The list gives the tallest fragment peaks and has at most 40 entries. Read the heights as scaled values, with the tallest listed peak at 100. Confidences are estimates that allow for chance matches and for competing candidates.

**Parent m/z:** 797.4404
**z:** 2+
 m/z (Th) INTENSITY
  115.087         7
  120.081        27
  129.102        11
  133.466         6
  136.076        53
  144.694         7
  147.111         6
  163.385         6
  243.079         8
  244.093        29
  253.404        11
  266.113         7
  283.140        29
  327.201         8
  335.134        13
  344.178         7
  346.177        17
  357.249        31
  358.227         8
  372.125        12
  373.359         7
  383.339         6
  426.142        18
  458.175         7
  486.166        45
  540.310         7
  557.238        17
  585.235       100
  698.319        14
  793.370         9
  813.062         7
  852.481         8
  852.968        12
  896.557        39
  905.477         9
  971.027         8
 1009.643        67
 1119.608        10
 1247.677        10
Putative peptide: C(+39.99)VENVLVAIANAPLK
Chance of being right: 0.75
Observed mass: 1592.866 Da
Ions assigned: 585.235 -> b5, 1009.643 -> y10, 486.166 -> b4, 896.557 -> y9, 357.249 -> y3, 244.093 -> int(EN), 283.140 -> int(NAP), 557.238 -> a5, 698.319 -> b6, 372.125 -> b3, 129.102 -> y1-H2O, 327.201 -> int(NVL), 243.079 -> b2, 147.111 -> y1

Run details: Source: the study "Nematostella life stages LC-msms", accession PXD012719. The sample derives from Nematostella vectensis. Proteolytic enzyme: trypsin. MS/MS acquired on Q Exactive. Peaks come from MaxQuant's processed lists, in which most multiply charged fragments are given as 1+.